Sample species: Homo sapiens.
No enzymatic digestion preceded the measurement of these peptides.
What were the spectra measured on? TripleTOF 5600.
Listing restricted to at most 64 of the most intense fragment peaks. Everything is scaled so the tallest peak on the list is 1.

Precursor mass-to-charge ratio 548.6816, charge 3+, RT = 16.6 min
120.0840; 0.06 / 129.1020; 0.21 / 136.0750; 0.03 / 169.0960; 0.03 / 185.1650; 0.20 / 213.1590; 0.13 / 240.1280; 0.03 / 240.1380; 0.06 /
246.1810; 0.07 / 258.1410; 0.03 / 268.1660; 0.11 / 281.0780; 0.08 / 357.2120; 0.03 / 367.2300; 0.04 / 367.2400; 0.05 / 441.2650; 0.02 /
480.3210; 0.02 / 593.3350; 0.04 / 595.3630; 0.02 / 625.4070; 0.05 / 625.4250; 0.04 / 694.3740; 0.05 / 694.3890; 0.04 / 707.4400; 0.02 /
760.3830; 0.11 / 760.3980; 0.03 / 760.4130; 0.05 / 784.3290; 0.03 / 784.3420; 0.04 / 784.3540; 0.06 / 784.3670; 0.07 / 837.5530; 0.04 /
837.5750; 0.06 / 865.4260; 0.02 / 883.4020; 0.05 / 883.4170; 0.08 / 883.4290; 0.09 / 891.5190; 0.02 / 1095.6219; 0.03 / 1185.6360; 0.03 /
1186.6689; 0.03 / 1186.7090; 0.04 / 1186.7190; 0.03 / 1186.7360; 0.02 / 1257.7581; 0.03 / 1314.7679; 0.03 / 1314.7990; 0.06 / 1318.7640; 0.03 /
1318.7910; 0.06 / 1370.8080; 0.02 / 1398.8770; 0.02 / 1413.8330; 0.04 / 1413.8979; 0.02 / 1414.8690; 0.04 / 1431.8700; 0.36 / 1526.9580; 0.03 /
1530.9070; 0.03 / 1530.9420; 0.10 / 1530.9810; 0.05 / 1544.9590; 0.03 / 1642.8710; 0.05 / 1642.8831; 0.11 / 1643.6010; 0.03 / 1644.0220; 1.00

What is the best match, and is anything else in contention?
IVIVRAGKITFAEKV, firm, 99%

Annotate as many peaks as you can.
a2 185.1650, b2 213.1590, y2 246.1810, y3-H2O 357.2120, y5 593.3350, y6 694.3740, y13-H2O++ 707.4400, b8 837.5750, y12 1318.7910, y13-H2O 1413.8330, y13-NH3 1414.8690, y13 1431.8700, b14 1526.9580, y14 1530.9420, precursor 1644.0220

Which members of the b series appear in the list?
b2, b8 and b14.

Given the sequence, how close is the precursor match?
With a calculated m/z of 548.6784, the error comes to +5.8 ppm.

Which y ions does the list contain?
y2, y5, y6, y12, y13 and y14.

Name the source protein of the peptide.
Transferrin receptor protein 1 (TFRC, P02786), residues 254 to 268.